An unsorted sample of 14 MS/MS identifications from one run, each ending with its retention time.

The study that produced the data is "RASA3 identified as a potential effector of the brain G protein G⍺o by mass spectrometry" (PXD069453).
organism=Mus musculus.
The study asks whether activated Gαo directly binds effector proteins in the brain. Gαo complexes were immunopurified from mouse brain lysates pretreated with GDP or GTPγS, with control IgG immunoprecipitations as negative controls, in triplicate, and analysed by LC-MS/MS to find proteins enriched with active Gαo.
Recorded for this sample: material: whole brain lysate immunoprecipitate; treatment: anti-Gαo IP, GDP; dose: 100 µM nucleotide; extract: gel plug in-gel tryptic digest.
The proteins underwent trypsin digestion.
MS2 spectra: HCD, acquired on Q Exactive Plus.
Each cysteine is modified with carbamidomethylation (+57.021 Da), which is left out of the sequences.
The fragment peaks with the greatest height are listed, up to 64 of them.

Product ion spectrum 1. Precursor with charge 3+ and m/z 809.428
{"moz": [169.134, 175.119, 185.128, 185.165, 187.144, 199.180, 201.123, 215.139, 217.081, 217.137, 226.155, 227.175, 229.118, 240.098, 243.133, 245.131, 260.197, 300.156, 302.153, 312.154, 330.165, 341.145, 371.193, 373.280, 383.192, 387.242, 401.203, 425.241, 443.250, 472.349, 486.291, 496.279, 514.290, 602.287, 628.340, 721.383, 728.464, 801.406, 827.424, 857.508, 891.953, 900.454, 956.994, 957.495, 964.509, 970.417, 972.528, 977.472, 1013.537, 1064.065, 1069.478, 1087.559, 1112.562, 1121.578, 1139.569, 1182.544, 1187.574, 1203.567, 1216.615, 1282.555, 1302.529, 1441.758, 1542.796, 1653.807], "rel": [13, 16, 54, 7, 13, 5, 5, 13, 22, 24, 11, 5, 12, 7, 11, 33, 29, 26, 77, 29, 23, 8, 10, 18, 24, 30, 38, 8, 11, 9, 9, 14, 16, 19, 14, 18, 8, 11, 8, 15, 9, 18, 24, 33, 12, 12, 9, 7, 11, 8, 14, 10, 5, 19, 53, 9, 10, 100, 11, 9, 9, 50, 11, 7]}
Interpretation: ALDTLLEQTPKEDDEQQVIIK, 99%
Peaks accounted for:
- b2, 185.128
- y3(2+), 187.144
- int(LL-CO), 199.180
- int(LD-CO), 201.123
- int(TL), 215.139
- int(DT), 217.081
- int(PK), 226.155
- int(LL), 227.175
- int(LD), 229.118
- int(LE), 243.133
- y2, 260.197
- b3, 300.156
- int(LDT-H2O), 312.154
- int(LDT), 330.165
- int(LEQ), 371.193
- y3, 373.280
- b4-H2O, 383.192
- b4, 401.203
- int(LDTL), 443.250
- y4, 472.349
- a5, 486.291
- b5-H2O, 496.279
- b5, 514.290
- y12(2+), 721.383
- y6, 728.464
- y14-NH3(2+), 827.424
- y7, 857.508
- y15-NH3(2+), 891.953
- y15(2+), 900.454
- y16(2+), 956.994
- y16(2+) 13C, 957.495
- y8, 972.528
- y17(2+), 1013.537
- y18(2+), 1064.065
- y9, 1087.559
- y19-H2O(2+), 1112.562
- y19(2+), 1121.578
- y10, 1216.615
- y12, 1441.758
- y13, 1542.796
Elution time: 115.4 minutes

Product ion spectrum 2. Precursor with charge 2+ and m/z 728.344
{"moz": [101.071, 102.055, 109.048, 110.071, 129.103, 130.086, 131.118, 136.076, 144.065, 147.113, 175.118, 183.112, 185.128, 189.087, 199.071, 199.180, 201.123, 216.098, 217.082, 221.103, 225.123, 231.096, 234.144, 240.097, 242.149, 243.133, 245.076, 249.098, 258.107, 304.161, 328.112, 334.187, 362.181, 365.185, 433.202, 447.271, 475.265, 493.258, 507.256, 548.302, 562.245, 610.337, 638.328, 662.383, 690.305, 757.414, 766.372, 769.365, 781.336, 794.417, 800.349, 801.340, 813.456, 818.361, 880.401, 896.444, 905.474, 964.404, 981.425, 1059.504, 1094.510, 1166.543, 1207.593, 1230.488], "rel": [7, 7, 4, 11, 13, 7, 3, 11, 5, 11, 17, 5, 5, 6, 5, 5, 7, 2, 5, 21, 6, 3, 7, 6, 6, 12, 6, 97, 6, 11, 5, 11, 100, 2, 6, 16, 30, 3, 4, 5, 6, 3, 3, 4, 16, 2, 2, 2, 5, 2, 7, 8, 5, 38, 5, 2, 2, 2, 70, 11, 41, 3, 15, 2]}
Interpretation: [-17.0265]-QHLLYQQEEER, 99%
Peaks accounted for:
- immonium Q, 101.071
- immonium E, 102.055
- immonium H, 110.071
- immonium Y, 136.076
- y1, 175.118
- a2, 221.103
- int(QE-H2O), 240.097
- b2, 249.098
- int(QE), 258.107
- y2, 304.161
- a3, 334.187
- b3, 362.181
- y3, 433.202
- a4, 447.271
- b4, 475.265
- y4, 562.245
- a5, 610.337
- b5, 638.328
- y5, 690.305
- y6-H2O, 800.349
- y6-NH3, 801.340
- y6, 818.361
- y7-NH3, 964.404
- y7, 981.425
- y8, 1094.510
- y9, 1207.593
Elution time: 68.5 minutes

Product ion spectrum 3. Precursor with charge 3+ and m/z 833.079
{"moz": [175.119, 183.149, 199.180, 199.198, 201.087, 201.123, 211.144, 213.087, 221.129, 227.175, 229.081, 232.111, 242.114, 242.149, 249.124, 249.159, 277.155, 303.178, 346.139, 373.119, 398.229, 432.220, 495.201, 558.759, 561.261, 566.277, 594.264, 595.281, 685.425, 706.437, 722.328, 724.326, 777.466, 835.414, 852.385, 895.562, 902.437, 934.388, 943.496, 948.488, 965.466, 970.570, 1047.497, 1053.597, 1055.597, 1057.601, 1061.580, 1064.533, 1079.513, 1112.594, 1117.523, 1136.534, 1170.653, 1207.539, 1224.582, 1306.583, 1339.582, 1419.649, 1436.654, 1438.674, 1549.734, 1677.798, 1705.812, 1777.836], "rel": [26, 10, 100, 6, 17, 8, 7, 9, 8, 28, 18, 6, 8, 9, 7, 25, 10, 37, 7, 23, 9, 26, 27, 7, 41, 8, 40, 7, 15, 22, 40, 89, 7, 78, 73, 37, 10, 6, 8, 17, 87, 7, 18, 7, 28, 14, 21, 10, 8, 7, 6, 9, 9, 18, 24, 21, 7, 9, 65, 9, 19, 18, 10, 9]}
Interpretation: LIPMEHVQLPDCVLQYEEQR, 99%
Peaks accounted for:
- y1, 175.119
- int(IP-CO), 183.149
- a2, 199.180
- int(IP), 211.144
- int(PD), 213.087
- b2, 227.175
- int(QL), 242.149
- y2, 303.178
- int(PDC), 373.119
- y3, 432.220
- int(PMEH), 495.201
- y4, 561.261
- int(PMEHVQ), 722.328
- y5, 724.326
- y6, 852.385
- b8, 948.488
- y7, 965.466
- b9, 1061.580
- y8, 1064.533
- y9-NH3, 1207.539
- y9, 1224.582
- y10, 1339.582
- y11, 1436.654
- y12, 1549.734
- y13, 1677.798
Elution time: 137.4 minutes

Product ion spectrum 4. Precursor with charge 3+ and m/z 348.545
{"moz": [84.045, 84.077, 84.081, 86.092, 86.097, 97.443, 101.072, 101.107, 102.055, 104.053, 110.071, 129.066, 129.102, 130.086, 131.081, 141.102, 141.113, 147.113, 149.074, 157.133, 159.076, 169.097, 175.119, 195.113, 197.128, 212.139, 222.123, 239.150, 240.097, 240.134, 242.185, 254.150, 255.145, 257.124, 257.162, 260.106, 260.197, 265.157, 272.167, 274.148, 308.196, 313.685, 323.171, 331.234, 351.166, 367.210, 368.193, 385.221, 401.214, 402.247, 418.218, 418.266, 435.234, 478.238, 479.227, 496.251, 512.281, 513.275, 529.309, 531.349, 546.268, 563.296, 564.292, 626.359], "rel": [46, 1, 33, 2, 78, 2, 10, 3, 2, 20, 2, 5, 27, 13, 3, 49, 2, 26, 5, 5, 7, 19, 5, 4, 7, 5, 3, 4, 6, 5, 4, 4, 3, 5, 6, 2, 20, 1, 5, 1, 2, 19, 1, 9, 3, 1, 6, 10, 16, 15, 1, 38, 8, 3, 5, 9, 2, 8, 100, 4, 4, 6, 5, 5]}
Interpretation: KQQQLSALK, 99%
Peaks accounted for:
- immonium Q-NH3, 84.045
- immonium K-NH3, 84.081
- immonium L/I, 86.097
- immonium Q, 101.072
- a1, 101.107
- y1-H2O, 129.102
- y1-NH3, 130.086
- y1, 147.113
- b2-H2O, 239.150
- b2-NH3, 240.134
- y2-H2O, 242.185
- b2, 257.162
- y2, 260.197
- b5(2+), 313.685
- y3, 331.234
- b3-H2O, 367.210
- b3-NH3, 368.193
- b3, 385.221
- y4, 418.266
- b4-NH3, 496.251
- b4, 513.275
- y5, 531.349
- b5, 626.359
Elution time: 33.8 minutes

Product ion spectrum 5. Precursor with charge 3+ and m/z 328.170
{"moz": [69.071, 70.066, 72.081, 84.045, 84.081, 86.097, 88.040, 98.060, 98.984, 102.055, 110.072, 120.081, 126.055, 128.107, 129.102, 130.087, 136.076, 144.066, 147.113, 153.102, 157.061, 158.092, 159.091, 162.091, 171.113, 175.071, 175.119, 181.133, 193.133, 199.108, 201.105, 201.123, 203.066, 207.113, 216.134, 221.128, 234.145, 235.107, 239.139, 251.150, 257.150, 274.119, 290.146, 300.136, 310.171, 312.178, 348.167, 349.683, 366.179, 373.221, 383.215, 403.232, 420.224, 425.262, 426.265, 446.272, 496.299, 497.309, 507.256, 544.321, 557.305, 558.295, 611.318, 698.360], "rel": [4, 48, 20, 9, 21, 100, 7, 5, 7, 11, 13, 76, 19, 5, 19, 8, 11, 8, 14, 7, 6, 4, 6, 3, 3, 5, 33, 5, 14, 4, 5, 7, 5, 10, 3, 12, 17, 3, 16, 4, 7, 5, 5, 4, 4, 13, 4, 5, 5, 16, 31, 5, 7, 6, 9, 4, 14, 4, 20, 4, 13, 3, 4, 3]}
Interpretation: HLDVDLDR, 95%
Peaks accounted for:
- immonium V, 72.081
- immonium L/I, 86.097
- immonium D, 88.040
- immonium H, 110.072
- y1-NH3, 158.092
- y1, 175.119
- b2, 251.150
- y2, 290.146
- b3-H2O, 348.167
- b3, 366.179
- y3, 403.232
Elution time: 56.2 minutes

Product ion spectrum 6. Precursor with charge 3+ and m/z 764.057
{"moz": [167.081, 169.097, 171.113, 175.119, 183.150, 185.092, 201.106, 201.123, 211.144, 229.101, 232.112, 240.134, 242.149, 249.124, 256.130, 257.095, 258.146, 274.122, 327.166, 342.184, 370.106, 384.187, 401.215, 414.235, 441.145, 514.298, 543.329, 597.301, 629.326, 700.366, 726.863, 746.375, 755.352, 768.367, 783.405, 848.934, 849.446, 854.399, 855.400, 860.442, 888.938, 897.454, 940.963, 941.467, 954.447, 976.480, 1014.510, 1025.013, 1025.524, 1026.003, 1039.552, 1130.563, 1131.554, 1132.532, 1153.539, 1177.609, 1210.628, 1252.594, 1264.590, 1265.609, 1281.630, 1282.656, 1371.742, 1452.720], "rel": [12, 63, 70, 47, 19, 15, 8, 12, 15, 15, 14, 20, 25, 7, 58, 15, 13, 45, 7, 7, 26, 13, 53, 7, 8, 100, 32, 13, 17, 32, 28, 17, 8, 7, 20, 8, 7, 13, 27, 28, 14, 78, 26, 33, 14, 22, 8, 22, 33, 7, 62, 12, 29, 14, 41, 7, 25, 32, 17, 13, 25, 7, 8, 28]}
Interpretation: GIAPASPMLGNAGNPNKADIPER, 99%
Peaks accounted for:
- int(SP-H2O), 167.081
- int(AP), 169.097
- b2, 171.113
- y1, 175.119
- int(IP-CO), 183.150
- int(SP), 185.092
- int(PM-CO), 201.106
- int(IP), 211.144
- int(PM), 229.101
- int(APA), 240.134
- b3, 242.149
- int(PAS), 256.130
- int(APAS), 327.166
- int(PML), 342.184
- y3-NH3, 384.187
- y3, 401.215
- y4, 514.298
- y11-NH3(2+), 597.301
- y5, 629.326
- y6, 700.366
- y14(2+), 726.863
- y15(2+), 783.405
- b19(2+), 888.938
- y17(2+), 897.454
- y18(2+), 940.963
- y18(2+) 13C, 941.467
- y19(2+), 976.480
- y20(2+), 1025.013
- y20(2+) 13C, 1025.524
- y9, 1039.552
- y11, 1210.628
- y14, 1452.720
Elution time: 87.3 minutes

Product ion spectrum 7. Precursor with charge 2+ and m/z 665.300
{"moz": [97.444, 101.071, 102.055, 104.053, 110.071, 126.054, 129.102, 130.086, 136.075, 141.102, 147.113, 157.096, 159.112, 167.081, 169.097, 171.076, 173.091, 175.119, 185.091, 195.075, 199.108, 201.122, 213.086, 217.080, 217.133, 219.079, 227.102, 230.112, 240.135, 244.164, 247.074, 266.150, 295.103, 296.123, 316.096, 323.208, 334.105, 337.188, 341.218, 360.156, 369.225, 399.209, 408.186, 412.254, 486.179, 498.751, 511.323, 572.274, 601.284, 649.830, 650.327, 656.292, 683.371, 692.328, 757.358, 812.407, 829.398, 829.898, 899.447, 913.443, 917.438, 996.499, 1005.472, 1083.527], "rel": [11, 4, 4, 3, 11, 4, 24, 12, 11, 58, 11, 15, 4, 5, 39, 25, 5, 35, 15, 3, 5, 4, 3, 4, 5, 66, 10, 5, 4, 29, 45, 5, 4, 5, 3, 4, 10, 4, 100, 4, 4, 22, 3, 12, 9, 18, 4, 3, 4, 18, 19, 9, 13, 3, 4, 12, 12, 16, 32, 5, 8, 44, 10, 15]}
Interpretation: DMSPSEGDVAPPK, 90%
Peaks accounted for:
- immonium E, 102.055
- immonium M, 104.053
- y1-H2O, 129.102
- y1-NH3, 130.086
- int(AP-CO), 141.102
- y1, 147.113
- int(SP-CO), 157.096
- int(SP-H2O), 167.081
- int(AP), 169.097
- int(SP), 185.091
- int(SE), 217.080
- a2, 219.079
- y2, 244.164
- b2, 247.074
- int(APP), 266.150
- b3-H2O, 316.096
- y3-H2O, 323.208
- b3, 334.105
- y3, 341.218
- y4, 412.254
- int(PSEGD), 486.179
- y10(2+), 498.751
- y5, 511.323
- p-H2O(2+), 656.292
- y7, 683.371
- y8, 812.407
- y9, 899.447
- y10, 996.499
- y11, 1083.527
Elution time: 54.4 minutes

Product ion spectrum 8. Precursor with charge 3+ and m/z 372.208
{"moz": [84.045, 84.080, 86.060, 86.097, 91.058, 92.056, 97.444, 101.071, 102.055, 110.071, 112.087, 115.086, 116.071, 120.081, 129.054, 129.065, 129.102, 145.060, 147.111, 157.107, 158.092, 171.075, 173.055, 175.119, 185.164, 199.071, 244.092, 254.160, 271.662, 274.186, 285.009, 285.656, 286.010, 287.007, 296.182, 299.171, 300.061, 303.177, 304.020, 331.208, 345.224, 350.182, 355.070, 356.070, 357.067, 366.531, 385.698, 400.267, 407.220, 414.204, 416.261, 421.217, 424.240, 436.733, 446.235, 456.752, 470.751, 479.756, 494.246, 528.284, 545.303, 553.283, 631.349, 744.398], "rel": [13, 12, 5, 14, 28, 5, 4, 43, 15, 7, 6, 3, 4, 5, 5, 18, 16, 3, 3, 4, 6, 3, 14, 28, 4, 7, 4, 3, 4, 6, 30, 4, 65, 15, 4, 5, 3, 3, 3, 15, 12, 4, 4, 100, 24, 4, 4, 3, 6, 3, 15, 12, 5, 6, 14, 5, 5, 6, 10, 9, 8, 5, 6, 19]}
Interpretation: RRQEEAAVR, 99%
Peaks accounted for:
- immonium E-H2O, 84.045
- immonium Q, 101.071
- immonium E, 102.055
- immonium R-NH3, 112.087
- b2(2+), 157.107
- y1-NH3, 158.092
- y1, 175.119
- y2, 274.186
- b4(2+), 285.656
- b2-NH3, 296.182
- y3, 345.224
- b5(2+), 350.182
- p-NH3(3+), 366.531
- b6(2+), 385.698
- y4, 416.261
- b7(2+), 421.217
- b3-NH3, 424.240
- b8(2+), 470.751
- y8(2+), 479.756
- y5, 545.303
- b4-NH3, 553.283
Elution time: 16.0 minutes

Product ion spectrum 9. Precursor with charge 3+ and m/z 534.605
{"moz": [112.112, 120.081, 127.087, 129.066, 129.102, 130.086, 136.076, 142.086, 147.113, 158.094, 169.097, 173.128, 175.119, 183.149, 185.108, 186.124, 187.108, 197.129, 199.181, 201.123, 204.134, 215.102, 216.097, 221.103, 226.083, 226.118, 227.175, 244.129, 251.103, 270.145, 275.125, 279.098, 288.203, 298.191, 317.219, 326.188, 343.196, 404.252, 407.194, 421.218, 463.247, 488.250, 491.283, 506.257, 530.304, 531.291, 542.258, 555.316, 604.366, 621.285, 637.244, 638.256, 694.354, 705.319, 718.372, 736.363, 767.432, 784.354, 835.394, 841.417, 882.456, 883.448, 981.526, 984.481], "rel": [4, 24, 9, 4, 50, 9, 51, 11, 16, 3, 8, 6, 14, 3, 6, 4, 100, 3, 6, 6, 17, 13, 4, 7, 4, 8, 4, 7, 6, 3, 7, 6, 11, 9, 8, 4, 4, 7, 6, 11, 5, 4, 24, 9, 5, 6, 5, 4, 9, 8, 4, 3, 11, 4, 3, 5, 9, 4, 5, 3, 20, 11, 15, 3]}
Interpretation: DVYDKVDYLSSLGK, 99%
Peaks accounted for:
- y1-H2O, 129.102
- y1-NH3, 130.086
- immonium Y, 136.076
- y1, 147.113
- int(LS-CO), 173.128
- y2-H2O, 186.124
- a2, 187.108
- int(LS), 201.123
- y2, 204.134
- b2, 215.102
- int(DK), 244.129
- int(YD-CO), 251.103
- int(YD), 279.098
- y3, 317.219
- int(DKV), 343.196
- y4, 404.252
- int(YDK), 407.194
- y5, 491.283
- int(VYDK), 506.257
- y10(2+), 555.316
- y6, 604.366
- b5, 621.285
- y12(2+), 694.354
- y7, 767.432
- y8, 882.456
- y9, 981.526
Elution time: 109.3 minutes

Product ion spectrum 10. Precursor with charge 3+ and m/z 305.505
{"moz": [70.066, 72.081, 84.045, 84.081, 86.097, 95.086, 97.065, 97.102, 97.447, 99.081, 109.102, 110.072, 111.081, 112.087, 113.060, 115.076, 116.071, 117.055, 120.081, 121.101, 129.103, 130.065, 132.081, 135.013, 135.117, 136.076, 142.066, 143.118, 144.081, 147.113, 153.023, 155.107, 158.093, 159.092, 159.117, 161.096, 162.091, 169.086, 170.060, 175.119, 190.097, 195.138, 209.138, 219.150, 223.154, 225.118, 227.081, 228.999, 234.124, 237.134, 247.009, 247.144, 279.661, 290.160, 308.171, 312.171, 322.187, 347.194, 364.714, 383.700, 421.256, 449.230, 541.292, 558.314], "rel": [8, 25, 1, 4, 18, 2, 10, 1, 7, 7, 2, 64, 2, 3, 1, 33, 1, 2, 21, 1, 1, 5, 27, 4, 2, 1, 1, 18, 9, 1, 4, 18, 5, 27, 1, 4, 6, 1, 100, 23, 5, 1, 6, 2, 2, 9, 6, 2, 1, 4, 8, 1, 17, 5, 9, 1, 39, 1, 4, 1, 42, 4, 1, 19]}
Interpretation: WGLHVFR, 99%
Peaks accounted for:
- immonium V, 72.081
- immonium L/I, 86.097
- immonium H, 110.072
- immonium R-NH3, 112.087
- immonium F, 120.081
- y1-NH3, 158.093
- immonium W, 159.092
- y1, 175.119
- int(HV-CO), 209.138
- int(VF-CO), 219.150
- int(HV), 237.134
- int(VF), 247.144
- y4(2+), 279.661
- int(GLH), 308.171
- y2, 322.187
- y6(2+), 364.714
- y3, 421.256
- y4-NH3, 541.292
- y4, 558.314
Elution time: 96.7 minutes

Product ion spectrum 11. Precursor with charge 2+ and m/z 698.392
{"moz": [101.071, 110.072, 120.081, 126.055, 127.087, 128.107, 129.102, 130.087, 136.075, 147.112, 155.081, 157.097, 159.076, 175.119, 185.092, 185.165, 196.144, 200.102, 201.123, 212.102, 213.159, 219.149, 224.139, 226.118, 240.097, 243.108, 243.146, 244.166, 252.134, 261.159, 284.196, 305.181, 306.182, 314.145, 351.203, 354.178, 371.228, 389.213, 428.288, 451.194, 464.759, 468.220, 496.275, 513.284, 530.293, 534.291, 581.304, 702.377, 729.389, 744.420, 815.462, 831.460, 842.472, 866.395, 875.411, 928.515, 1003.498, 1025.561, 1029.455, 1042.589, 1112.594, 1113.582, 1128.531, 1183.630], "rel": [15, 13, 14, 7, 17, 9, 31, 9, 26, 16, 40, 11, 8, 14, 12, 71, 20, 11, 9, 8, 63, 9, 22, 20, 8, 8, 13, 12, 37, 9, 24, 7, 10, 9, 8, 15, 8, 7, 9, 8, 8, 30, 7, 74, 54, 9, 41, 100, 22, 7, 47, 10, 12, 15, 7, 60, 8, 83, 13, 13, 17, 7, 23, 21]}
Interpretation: IVASPPSTLPQGTK, 90%
Peaks accounted for:
- immonium Q, 101.071
- y1-H2O, 129.102
- y1-NH3, 130.087
- y1, 147.112
- a2, 185.165
- b2, 213.159
- b3, 284.196
- y3, 305.181
- b4, 371.228
- y9(2+), 464.759
- int(PPSTL), 496.275
- y10(2+), 513.284
- y5, 530.293
- y7, 744.420
- y8, 831.460
- y9, 928.515
- y10, 1025.561
- y11, 1112.594
- y12, 1183.630
Elution time: 65.4 minutes

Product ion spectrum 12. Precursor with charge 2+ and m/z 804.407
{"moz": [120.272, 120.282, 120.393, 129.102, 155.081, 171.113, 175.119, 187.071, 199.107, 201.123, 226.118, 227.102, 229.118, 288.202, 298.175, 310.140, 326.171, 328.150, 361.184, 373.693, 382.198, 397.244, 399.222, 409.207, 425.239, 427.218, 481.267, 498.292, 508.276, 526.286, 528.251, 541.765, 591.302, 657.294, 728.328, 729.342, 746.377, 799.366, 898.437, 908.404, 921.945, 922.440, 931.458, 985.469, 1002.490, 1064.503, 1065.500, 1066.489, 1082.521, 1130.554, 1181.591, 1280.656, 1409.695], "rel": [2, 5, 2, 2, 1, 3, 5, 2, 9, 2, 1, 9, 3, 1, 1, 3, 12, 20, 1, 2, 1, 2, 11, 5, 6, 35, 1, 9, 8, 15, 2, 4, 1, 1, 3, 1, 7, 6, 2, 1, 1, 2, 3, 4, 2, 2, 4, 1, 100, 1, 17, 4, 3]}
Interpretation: TPEVVPSVAAEESHR, 99%
Peaks accounted for:
- a2, 171.113
- y1, 175.119
- b2, 199.107
- int(EV-CO), 201.123
- int(PE), 227.102
- int(EV), 229.118
- b3-H2O, 310.140
- int(PEV), 326.171
- b3, 328.150
- a4, 399.222
- b4-H2O, 409.207
- int(PEVV), 425.239
- b4, 427.218
- a5, 498.292
- b5-H2O, 508.276
- b5, 526.286
- y4, 528.251
- y10(2+), 541.765
- y11(2+), 591.302
- y5, 657.294
- y6, 728.328
- y7, 799.366
- y8, 898.437
- y9, 985.469
- y10-H2O, 1064.503
- y10-NH3, 1065.500
- y10, 1082.521
- y11, 1181.591
- y12, 1280.656
- y13, 1409.695
Elution time: 65.1 minutes

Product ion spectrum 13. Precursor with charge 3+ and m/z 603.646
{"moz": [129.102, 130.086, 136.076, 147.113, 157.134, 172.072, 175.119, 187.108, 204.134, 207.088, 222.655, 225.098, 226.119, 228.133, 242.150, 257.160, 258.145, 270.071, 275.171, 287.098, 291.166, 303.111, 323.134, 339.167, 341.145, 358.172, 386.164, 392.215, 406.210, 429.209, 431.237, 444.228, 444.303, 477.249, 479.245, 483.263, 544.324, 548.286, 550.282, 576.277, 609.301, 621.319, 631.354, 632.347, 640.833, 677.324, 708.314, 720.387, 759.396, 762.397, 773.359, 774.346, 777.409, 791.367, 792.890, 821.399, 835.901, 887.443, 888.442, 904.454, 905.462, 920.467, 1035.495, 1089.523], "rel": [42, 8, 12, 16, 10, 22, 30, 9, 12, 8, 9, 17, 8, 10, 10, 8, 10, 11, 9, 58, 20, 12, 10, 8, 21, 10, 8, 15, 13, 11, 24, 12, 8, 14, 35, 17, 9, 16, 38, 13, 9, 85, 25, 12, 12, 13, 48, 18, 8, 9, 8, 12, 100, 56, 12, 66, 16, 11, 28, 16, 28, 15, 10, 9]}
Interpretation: NKGEFTNLQGVAASTSGK, 90%
Peaks accounted for:
- y1-H2O, 129.102
- y1-NH3, 130.086
- y1, 147.113
- y2-NH3, 187.108
- y2, 204.134
- b2-NH3, 226.119
- int(NL), 228.133
- int(LQ), 242.150
- y3, 291.166
- b6(2+), 339.167
- y4, 392.215
- b4, 429.209
- y10-H2O(2+), 444.228
- y5, 479.245
- y6, 550.282
- b5, 576.277
- y7, 621.319
- b6, 677.324
- y8, 720.387
- y9-H2O, 759.396
- b7-H2O, 773.359
- b7-NH3, 774.346
- y9, 777.409
- b7, 791.367
- y10-NH3, 888.442
- b8, 904.454
- y10, 905.462
- b10, 1089.523
Elution time: 71.3 minutes

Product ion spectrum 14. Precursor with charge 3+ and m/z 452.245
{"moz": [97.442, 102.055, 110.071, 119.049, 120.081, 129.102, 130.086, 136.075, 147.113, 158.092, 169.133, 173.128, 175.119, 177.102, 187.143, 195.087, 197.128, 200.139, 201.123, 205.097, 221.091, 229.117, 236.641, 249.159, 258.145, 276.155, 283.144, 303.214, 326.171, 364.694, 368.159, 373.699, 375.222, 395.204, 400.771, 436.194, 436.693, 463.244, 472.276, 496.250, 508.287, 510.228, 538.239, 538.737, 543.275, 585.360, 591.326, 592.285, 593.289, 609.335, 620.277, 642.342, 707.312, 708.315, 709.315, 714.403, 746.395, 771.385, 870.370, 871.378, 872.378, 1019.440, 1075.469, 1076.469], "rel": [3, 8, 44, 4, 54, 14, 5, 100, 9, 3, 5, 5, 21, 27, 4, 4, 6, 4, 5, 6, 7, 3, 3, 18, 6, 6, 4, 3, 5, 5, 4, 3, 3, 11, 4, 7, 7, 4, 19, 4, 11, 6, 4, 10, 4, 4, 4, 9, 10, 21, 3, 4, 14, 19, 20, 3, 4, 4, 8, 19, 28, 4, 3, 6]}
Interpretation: TGHSLLHTLYGR, 99%
Peaks accounted for:
- immonium H, 110.071
- immonium Y, 136.075
- y1-NH3, 158.092
- y1, 175.119
- b7-H2O(2+), 364.694
- b7(2+), 373.699
- y3, 395.204
- b5, 496.250
- y4, 508.287
- b6-H2O, 591.326
- b6, 609.335
- b7, 746.395
Elution time: 70.4 minutes